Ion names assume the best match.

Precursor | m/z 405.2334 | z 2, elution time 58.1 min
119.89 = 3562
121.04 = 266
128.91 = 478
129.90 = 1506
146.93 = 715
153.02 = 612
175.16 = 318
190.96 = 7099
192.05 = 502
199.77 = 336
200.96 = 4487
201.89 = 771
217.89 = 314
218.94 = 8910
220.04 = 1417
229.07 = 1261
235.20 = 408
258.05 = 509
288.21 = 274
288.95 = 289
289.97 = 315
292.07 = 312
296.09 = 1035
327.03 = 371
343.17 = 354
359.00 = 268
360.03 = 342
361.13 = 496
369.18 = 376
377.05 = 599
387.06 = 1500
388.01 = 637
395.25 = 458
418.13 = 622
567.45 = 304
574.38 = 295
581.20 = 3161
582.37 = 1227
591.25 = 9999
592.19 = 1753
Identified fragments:
  146.93 y1 +K
  217.89 y2 +A
  591.25 y5 +PYL
  296.09 y5^2
  218.94 b2 +FA
  128.91 y1-H2O
  129.90 y1-NH3
  200.96 b2-H2O
  190.96 a2
First choice: FAPYLAK [0.90]
Formula: C41H60N8O9 | Calculated monoisotopic mass: 808.4483 Da | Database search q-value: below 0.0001 | Neutral mass: 808.452 Da | Order taken from the database: F1-A2, P3-L5

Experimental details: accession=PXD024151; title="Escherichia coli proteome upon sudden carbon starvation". The sample material stems from Escherichia coli. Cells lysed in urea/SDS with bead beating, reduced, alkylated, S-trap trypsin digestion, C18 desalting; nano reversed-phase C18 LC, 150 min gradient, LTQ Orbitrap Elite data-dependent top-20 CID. The sample was digested using trypsin. Which instrument and fragmentation? LTQ Orbitrap Elite and CID. Fragment masses are of low resolution, good to about 0.5 m/z.